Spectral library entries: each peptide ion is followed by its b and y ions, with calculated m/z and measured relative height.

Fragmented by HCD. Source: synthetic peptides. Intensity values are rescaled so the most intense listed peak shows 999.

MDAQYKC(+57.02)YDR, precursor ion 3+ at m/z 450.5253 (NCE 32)
175.119  753 (y(1))
247.075  191 (b(2))
290.146  123 (y(2))
307.124  18 (y(4)^2)
318.112  47 (b(3))
371.171  114 (y(5)^2)
452.703  179 (y(6)^2)
453.209  391 (y(3))
516.732  99 (y(7)^2)
552.251  398 (y(8)^2)
609.764  644 (y(9)^2)
613.240  999 (y(4))
741.335  635 (y(5))
904.398  681 (y(6))
1032.457  83 (y(7))

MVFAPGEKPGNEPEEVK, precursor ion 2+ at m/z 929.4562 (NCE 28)
231.116  389 (b(2))
378.185  450 (b(3))
449.222  197 (b(4))
705.349  737 (y(13)^2)
740.868  292 (y(14)^2)
814.402  456 (y(15)^2)
998.479  461 (y(9))
1126.574  153 (y(10))
1312.638  138 (y(12))
1409.691  999 (y(13))

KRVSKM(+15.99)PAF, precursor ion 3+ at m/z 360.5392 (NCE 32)
166.086  999 (y(1))
237.123  64 (y(2))
300.203  102 (b(5)^2)
334.176  45 (y(3))
373.721  146 (b(6)^2)
422.247  33 (b(7)^2)
457.766  37 (b(8)^2)
471.304  201 (b(4))
599.399  246 (b(5))
746.434  50 (b(6))

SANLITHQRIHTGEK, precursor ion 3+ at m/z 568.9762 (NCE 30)
147.113  109 (y(1))
159.076  323 (b(2))
273.119  269 (b(3))
333.177  47 (y(3))
386.203  146 (b(4))
420.738  16 (y(7)^2)
434.225  109 (y(4))
484.767  60 (y(8)^2)
499.287  11 (b(5))
553.297  188 (y(9)^2)
571.283  45 (y(5))
600.335  15 (b(6))
603.821  822 (y(10)^2)
636.352  35 (b(11)^2)
660.363  999 (y(11)^2)
716.905  531 (y(12)^2)
773.926  979 (y(13)^2)
779.908  135 (b(14)^2)
809.445  61 (y(14)^2)
968.527  41 (y(8))
1105.586  15 (y(9))
1206.634  12 (y(10))

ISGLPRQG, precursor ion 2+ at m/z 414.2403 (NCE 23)
201.123  296 (b(2))
204.098  3 (y(2))
229.130  20 (y(4)^2)
258.145  158 (b(3))
285.672  8 (y(5)^2)
314.182  3 (y(6)^2)
357.698  22 (y(7)^2)
360.199  12 (y(3))
371.229  60 (b(4))
376.724  3 (b(7)^2)
457.252  866 (y(4))
468.282  2 (b(5))
570.336  45 (y(5))
624.383  4 (b(6))
627.357  844 (y(6))
714.389  999 (y(7))
752.441  1 (b(7))

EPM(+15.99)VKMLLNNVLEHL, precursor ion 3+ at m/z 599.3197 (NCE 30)
132.102  412 (y(1))
269.161  751 (y(2))
398.203  441 (y(3))
511.287  999 (y(4))
610.356  348 (y(5))
662.376  107 (y(11)^2)
711.911  50 (y(12)^2)
724.399  314 (y(6))
785.428  63 (y(13)^2)
838.442  456 (y(7))
951.526  69 (y(8))

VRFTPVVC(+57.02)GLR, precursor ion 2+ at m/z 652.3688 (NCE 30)
175.119  601 (y(1))
256.177  316 (b(2))
345.224  47 (y(3))
400.726  46 (y(7)^2)
403.245  38 (b(3))
504.293  69 (b(4))
505.255  75 (y(4))
602.835  145 (y(10)^2)
604.324  70 (y(5))
700.414  207 (b(6))
799.482  352 (b(7))
800.445  877 (y(7))
901.492  322 (y(8))
959.513  180 (b(8))
1016.535  198 (b(9))
1048.561  999 (y(9))
1129.619  406 (b(10))